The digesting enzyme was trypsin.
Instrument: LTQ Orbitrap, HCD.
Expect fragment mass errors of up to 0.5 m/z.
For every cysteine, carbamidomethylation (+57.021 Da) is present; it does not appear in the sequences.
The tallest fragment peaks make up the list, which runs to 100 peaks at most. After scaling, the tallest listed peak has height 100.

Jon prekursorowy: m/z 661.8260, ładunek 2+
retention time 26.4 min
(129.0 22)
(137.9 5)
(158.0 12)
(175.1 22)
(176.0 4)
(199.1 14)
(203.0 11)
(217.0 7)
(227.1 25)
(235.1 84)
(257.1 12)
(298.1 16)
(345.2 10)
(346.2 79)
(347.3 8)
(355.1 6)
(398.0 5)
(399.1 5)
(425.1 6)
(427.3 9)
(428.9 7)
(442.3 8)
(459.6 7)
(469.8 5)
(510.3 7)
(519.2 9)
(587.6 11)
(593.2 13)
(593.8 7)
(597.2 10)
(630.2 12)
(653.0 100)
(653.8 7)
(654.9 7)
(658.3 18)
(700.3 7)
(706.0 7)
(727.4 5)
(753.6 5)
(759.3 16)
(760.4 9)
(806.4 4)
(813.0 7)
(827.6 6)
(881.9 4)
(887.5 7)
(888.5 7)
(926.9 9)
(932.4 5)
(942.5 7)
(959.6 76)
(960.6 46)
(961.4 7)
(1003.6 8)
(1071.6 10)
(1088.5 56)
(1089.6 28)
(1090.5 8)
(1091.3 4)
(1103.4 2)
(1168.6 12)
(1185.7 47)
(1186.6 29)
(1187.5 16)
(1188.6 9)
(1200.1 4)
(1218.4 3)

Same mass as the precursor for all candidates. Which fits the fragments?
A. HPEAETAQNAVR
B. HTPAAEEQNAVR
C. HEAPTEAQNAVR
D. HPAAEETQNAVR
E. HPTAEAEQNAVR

Choose A, HPEAETAQNAVR. Ion matches (b and y): 12 for A, 6 for B, 8 for C, 8 for D and 8 for E.

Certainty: near certain, 99%
Annotated peaks: y_1 at 175.1 | y_3 at 345.2 | y_6 at 658.3 | y_7 at 759.3 | y_9 at 959.6 | y_10 at 1088.5 | y_11 at 1185.7 | y_11²⁺ at 593.2 | b_2 at 235.1 | y_1-NH3 at 158.0 | y_2-NH3 at 257.1 | y_4-NH3 at 442.3 | y_9-NH3 at 942.5 | y_10-NH3 at 1071.6 | y_11-NH3 at 1168.6 | b_2-H2O at 217.0 | b_3-H2O at 346.2 | parent-H2O²⁺ at 653.0 | y_7+i at 760.4 | y_9+i at 960.6 | y_10+i at 1089.6 | y_11+i at 1186.6